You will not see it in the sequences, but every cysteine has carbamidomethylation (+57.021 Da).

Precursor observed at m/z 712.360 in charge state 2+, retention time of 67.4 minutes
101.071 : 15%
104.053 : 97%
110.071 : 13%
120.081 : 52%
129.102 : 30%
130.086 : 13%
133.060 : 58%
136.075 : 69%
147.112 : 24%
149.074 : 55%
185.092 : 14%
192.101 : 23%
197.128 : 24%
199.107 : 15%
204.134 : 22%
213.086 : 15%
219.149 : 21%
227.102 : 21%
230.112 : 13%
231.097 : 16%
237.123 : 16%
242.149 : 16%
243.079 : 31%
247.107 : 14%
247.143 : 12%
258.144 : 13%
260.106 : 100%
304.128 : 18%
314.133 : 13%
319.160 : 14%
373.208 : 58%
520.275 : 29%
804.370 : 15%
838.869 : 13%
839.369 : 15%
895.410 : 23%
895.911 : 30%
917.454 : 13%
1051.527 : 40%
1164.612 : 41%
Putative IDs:
  MQITETTVFPEK - 90%
Mods: none
Molecular formula: C63H102N14O21S
Cleavages seen: 4 of 11
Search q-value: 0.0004
Observed mass: 1422.705 Da
Order not shown by the fragments: M1-Q2, I3-V8, P10-E11
Labelled peaks:
101.071 → immonium Q
104.053 → immonium M
120.081 → immonium F
129.102 → y1-H2O
130.086 → y1-NH3
147.112 → y1
199.107 → internal PE-CO
213.086 → internal TE-H2O
219.149 → internal VF-CO
227.102 → internal PE
231.097 → internal TE
242.149 → internal QI
243.079 → b2-NH3
247.143 → internal VF
258.144 → y2-H2O
260.106 → b2
373.208 → y3
520.275 → y4
1164.612 → y10

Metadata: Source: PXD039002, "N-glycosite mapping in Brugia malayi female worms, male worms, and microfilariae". The sample was obtained from Brugia malayi. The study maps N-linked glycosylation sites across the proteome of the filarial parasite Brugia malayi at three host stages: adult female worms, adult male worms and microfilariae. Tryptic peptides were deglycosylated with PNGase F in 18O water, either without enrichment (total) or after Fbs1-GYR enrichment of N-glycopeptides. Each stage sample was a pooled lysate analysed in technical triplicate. Worm lysis in SDS/DTT, FASP trypsin digestion, optional Fbs1-GYR N-glycopeptide enrichment, PNGase F deglycosylation in 18O water; nanoLC C18 (Aurora 25 cm) 180 min gradient, Q Exactive, top-10 stepped-energy HCD, technical triplicates. Conditions of this sample: material: microfilariae; time: microfilariae; treatment: PNGase F deglycosylation in 18O water; extract: total tryptic peptides (no enrichment). Digest: trypsin. Fragment spectra were generated by HCD and measured on Q Exactive.